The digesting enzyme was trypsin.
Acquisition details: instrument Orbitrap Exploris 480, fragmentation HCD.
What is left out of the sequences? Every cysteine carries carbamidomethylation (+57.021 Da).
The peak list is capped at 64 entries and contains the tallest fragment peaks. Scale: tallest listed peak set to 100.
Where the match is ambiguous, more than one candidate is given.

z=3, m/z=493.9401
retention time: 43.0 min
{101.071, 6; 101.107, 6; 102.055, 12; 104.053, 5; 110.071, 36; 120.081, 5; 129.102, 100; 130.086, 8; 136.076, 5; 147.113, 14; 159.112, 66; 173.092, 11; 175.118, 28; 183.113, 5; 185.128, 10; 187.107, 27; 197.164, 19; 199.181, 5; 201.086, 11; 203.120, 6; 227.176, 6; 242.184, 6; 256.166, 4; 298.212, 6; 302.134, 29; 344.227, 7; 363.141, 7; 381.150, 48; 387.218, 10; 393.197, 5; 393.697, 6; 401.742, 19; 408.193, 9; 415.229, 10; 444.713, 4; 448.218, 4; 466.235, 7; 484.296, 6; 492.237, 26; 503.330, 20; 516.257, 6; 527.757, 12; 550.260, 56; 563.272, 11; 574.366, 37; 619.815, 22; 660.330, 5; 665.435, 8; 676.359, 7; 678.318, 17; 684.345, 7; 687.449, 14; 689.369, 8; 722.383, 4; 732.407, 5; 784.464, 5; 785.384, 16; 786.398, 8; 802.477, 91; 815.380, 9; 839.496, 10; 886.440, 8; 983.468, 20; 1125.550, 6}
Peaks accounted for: y(1) at 175.118, y(4) at 550.260, y(5) at 678.318, y(6) at 815.380, y(6)++ at 408.193, y(8) at 983.468, y(8)++ at 492.237, y(9)++ at 527.757, y(10) at 1125.550, y(10)++ at 563.272, y(11)++ at 619.815, y(12)++ at 676.359, b(2) at 242.184, b(7) at 665.435, b(8)++ at 401.742, a(1) at 101.107, int LAA at 256.166, int ILA at 298.212, immonium Q at 101.071, immonium H at 110.071, immonium Y at 136.076
Ranking:
1. KILAAPAHQPYDR | 0.99
Modified residues: none | Calculated mass: 1478.7994 Da | Error: -0.6 ppm | Matched intensity: 31% | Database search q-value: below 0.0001 | Precursor neutral mass: 1478.798 Da
Apparently also in the isolation window: SVDLATVKR, charge 2, m/z 494.79; its peaks: b(2) at 187.107, b(3) at 302.134, y(4) at 503.330, y(5) at 574.366, y(6) at 687.449, y(7) at 802.477